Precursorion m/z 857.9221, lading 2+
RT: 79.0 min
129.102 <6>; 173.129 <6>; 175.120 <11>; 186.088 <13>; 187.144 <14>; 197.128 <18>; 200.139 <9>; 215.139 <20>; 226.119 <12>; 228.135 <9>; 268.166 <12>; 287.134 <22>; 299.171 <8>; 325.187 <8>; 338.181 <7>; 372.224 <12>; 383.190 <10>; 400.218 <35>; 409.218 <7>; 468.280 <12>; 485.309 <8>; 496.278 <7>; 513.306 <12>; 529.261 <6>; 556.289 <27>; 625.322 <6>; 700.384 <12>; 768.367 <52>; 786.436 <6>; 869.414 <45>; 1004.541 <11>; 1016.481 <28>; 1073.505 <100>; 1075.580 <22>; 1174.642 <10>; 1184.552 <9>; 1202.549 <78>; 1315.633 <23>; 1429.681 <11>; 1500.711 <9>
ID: ITANLEGFTPDFAYR, almost certain, 99%
PTMs: none; Mass error: -3.8 ppm; Matched intensity: 84%; Backbone bonds with an ion: 12 of 14; From protein: Pyridoxal-5'-phosphate-dependent enzyme, beta subunit (Pden_3861, A1B8T3); Protein's organism: Paracoccus denitrificans; Precursor neutral mass: 1713.830 Da; Order taken from the database: I1-T2, P10-D11
Fragment matches:
y(1): 175.120
int(AN): 186.088
a(2): 187.144
b(2)-H2O: 197.128
int(NL-CO): 200.139
b(2): 215.139
int(NL): 228.135
b(3)-H2O: 268.166
int(TAN): 287.134
int(ANL): 299.171
y(2): 338.181
a(4): 372.224
b(4)-NH3: 383.190
b(4): 400.218
y(3): 409.218
a(5): 485.309
b(5)-NH3: 496.278
b(5): 513.306
y(4): 556.289
b(6)-NH3: 625.322
y(6): 768.367
y(7): 869.414
y(8): 1016.481
y(9): 1073.505
y(10): 1202.549
y(11): 1315.633
y(12): 1429.681
y(13): 1500.711
Probably mixed in: TVDPQVAFAAVESVGPK/2 at m/z 857.95, with y(8) 786.436, y(10) 1004.541, y(11) 1075.580, y(12) 1174.642

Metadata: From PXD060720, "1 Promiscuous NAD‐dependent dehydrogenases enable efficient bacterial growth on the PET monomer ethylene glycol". Organism(s): Paracoccus denitrificans SD1. Conditions of this sample: material: cells. The enzyme used for digestion was trypsin. The spectra come from Orbitrap Exploris 480, and fragmentation was by HCD.